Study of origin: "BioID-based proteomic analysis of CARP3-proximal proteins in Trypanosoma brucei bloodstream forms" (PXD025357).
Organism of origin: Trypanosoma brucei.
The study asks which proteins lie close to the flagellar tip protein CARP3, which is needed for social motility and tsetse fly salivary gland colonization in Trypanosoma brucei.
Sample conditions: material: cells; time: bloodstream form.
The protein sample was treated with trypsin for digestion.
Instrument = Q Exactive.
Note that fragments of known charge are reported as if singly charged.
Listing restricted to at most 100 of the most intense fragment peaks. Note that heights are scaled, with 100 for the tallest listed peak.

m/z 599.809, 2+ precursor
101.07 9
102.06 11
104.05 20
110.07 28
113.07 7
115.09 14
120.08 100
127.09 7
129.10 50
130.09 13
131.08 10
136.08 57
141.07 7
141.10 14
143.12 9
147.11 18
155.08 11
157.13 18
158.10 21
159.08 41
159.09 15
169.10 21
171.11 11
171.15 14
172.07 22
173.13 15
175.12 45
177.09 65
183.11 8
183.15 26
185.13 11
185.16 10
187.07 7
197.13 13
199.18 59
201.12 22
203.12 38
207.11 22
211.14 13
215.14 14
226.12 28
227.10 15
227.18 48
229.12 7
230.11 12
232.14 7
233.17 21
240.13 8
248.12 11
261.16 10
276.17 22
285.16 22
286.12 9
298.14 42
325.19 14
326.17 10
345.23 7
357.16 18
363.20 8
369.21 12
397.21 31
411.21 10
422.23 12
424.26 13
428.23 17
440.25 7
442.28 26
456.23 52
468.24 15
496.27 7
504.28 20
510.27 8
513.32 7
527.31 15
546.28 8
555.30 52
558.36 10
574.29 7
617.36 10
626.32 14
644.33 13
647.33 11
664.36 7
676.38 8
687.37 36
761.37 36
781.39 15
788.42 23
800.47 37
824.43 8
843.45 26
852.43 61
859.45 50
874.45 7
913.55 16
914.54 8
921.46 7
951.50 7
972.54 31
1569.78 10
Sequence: MGPAVVPEAVASA (prob. 0.99)
Mods: none | Elemental formula: C52H87N13O17S | Matched intensity: 21% | Protein match: C2 domain-containing protein (Tb08.28A12.170, Q57WL5) | Residues: 170-182 | Observed mass: 1197.603 Da | Order not fixed by the main ion series: M1-P3, P7-E8, S12-A13
Assignments: y2 at 177.09, y3 at 248.12, y7 at 644.33, b3 at 286.12, b4 at 357.16, b5 at 456.23, b6 at 555.30, b8 at 781.39, b9 at 852.43, b10 at 951.50, y2-H2O at 159.08, y3-H2O at 230.11, y7-H2O at 626.32, a5 at 428.23, a9 at 824.43, imm(E) at 102.06, imm(M) at 104.05